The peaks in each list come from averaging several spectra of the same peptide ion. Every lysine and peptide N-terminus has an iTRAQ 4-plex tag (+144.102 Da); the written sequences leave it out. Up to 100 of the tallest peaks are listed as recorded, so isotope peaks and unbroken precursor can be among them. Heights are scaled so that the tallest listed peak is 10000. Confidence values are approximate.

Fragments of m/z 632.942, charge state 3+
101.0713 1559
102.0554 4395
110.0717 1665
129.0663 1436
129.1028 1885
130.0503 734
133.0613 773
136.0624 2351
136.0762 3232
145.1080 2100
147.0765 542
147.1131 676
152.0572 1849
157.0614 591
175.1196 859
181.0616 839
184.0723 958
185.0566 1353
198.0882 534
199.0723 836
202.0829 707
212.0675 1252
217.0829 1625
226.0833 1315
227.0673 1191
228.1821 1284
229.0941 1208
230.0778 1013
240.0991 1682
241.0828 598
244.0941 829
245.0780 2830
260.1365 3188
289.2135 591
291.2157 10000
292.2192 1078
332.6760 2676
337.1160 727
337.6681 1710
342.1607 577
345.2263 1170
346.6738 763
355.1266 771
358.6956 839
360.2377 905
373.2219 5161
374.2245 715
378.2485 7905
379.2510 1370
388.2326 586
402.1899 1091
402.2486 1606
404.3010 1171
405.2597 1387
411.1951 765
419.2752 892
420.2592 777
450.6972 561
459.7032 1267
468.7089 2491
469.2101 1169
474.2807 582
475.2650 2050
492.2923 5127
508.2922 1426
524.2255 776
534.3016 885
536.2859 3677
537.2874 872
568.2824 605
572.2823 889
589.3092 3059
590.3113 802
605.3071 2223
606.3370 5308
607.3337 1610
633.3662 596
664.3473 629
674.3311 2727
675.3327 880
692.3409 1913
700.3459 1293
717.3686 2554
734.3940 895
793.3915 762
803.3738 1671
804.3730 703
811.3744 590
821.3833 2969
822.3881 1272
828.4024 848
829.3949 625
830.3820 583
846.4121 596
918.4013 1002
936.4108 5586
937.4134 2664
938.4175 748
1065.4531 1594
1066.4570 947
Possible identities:
* DIYS[Phospho]SEDEQNNSK [about even]
* DIYSS[Phospho]EDEQNNSK [about even]
Positional isomers that this scan does not fully resolve.
Assignments under the best match: y1 at 291.22, y2 at 378.25, y3 at 492.29, y4 at 606.34, y5 at 734.39, b1 at 260.14, b2 at 373.22, b3 at 536.29, y2-18 at 360.24, y3-18 at 474.28, y3-17 at 475.27, y4-17 at 589.31, y5-17 at 717.37, y5-18^2+ at 358.70, y6-17 at 846.41, b4-98 at 605.31, b5-98 at 692.34, b6-98 at 821.38, b7-98 at 936.41, b8-98 at 1065.45, a2 at 345.23, a3 at 508.29, int. NS-18 at 184.07, int. SE-18 at 199.07, int. NS at 202.08, int. SE at 217.08, int. ED-18 at 227.07, int. NN at 229.09, int. ED at 245.08, imm(Q) at 101.07, imm(E) at 102.06, imm(Y) at 136.08, tag ion at 145.11, y1 13C at 292.22, b2 13C at 374.22, y2 13C at 379.25, b3 13C at 537.29, y4-17 13C at 590.31, y4 13C at 607.33, b6-98 13C at 822.39, b7-98 13C at 937.41, b7-98 13C2 at 938.42, b8-98 13C at 1066.46

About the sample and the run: Sample from Plasmodium falciparum. Fragmented using HCD.